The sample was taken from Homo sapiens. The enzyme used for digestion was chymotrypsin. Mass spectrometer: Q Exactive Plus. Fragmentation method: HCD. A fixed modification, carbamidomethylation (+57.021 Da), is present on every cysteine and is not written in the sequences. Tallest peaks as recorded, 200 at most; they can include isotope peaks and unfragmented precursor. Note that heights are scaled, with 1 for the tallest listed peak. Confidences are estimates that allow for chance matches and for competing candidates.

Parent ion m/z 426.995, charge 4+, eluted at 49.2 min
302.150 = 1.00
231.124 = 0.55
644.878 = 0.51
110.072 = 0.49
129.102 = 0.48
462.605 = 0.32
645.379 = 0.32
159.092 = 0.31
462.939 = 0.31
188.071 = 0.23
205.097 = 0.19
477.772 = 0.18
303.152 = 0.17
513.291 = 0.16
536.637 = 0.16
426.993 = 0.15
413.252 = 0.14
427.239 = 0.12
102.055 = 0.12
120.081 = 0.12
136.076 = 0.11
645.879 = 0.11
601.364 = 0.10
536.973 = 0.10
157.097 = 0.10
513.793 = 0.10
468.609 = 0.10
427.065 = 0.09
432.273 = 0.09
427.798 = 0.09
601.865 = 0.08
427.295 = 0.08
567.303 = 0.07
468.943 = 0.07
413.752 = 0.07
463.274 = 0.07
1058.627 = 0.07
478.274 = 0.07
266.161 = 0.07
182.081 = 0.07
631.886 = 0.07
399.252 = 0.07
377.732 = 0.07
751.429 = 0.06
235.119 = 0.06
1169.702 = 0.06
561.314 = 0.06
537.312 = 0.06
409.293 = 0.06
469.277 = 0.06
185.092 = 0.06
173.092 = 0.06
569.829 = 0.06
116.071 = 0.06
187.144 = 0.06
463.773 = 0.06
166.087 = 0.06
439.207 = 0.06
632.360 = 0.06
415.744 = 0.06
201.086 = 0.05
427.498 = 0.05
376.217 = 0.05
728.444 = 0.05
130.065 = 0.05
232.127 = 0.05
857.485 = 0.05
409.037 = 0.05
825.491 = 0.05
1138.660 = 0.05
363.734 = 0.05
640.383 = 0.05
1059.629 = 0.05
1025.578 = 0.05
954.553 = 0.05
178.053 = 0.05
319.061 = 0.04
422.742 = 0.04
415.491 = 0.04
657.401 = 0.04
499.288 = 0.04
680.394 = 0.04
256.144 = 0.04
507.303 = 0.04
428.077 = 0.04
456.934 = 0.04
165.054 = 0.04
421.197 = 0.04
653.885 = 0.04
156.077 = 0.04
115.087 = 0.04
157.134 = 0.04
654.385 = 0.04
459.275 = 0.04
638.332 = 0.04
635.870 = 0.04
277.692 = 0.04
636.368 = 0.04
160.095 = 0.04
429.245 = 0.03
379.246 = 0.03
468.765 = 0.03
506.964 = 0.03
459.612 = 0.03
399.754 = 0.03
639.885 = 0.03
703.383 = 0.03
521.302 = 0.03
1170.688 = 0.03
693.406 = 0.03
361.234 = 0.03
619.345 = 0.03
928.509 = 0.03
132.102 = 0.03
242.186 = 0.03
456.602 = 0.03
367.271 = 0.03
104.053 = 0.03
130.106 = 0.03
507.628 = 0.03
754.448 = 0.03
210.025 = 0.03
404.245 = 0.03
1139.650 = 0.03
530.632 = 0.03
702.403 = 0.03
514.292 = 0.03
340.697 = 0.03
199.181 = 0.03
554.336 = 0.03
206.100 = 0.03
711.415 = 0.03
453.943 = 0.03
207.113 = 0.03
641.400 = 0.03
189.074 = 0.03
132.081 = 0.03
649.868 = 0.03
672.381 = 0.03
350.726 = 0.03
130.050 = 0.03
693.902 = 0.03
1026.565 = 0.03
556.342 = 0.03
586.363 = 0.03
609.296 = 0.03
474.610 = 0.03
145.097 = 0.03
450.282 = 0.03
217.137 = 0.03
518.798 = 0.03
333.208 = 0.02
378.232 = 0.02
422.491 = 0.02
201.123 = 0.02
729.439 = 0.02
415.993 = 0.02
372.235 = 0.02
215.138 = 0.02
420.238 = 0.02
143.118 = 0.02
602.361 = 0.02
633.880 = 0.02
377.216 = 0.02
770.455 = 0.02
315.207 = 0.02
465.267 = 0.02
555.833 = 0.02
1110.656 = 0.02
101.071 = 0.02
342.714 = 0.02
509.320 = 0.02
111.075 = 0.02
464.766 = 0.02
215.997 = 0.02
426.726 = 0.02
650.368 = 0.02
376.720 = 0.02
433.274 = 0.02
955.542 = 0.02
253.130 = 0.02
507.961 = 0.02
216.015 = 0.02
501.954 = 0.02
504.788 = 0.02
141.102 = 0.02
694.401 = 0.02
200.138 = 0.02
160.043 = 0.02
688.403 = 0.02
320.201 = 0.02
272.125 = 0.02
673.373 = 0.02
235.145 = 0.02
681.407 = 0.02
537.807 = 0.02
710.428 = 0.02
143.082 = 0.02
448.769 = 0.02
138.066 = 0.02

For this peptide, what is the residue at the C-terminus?
Tryptophan, symbol W.

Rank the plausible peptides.
- PSKRITAAEALKHPW | fairly confident, 90%
- PAKRITASEALKHPW | doubtful, 10%

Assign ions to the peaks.
imm E at 102.055; imm H at 110.072; imm H 13C at 111.075; internal AA-CO at 115.087; internal AA at 143.082; internal TA-CO at 145.097; b3++ at 157.097; imm W at 159.092; imm W 13C at 160.095; internal TA at 173.092; b2 at 185.092; internal IT-CO at 187.144; internal AE at 201.086; y1 at 205.097; y1 13C at 206.100; internal IT at 215.138; internal HP at 235.119; b4++ at 235.145; internal LK at 242.186; internal KH at 266.161; internal AAE at 272.125; y2 at 302.150; y2 13C at 303.152; b6-H2O++ at 333.208; y5++ at 340.697; internal SKR at 372.235; y6++ at 376.217; y6++ 13C at 376.720; b7++ at 377.732; b7++ 13C at 378.232; internal LKH at 379.246; b8-H2O++ at 404.245; b8++ at 413.252; b8++ 13C at 413.752; y3-H2O at 421.197; precursor-H2O++++ at 422.491; precursor-NH3++++ at 422.742; precursor++++ at 426.993; y3 at 439.207; internal ALKH at 450.282; b13+++ at 468.609; b9-H2O++ at 468.765; b13+++ 13C at 468.943; b13+++ 13C2 at 469.277; b9++ at 477.772; b9++ 13C at 478.274; y13+++ at 507.628; y13+++ 13C at 507.961; b10++ at 513.291; b10++ 13C at 513.793; b10++ 13C2 at 514.292; y14+++ at 536.637; y14+++ 13C at 536.973; y14+++ 13C2 at 537.312; b11-NH3++ at 561.314; y4 at 567.303; b11++ at 569.829; b12++ at 633.880; y5 at 680.394; b13-H2O++ at 693.406; b13-H2O++ 13C at 693.902; b13-H2O++ 13C2 at 694.401; b13++ at 702.403; y6 at 751.429; b7 at 754.448; b8 at 825.491; b10 at 1025.578; a11 at 1110.656; b11 at 1138.660

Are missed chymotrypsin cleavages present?
After L11; 1 in total.

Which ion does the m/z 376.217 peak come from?
m/z 376.217 is assigned as y6++, that is, the last 6 residues (ALKHPW), charge 2+.

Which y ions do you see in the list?
y1, y2, y3, y4, y5, y6, y13 and y14.

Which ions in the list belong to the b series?
b2, b3, b4, b7, b8, b9, b10, b11, b12 and b13.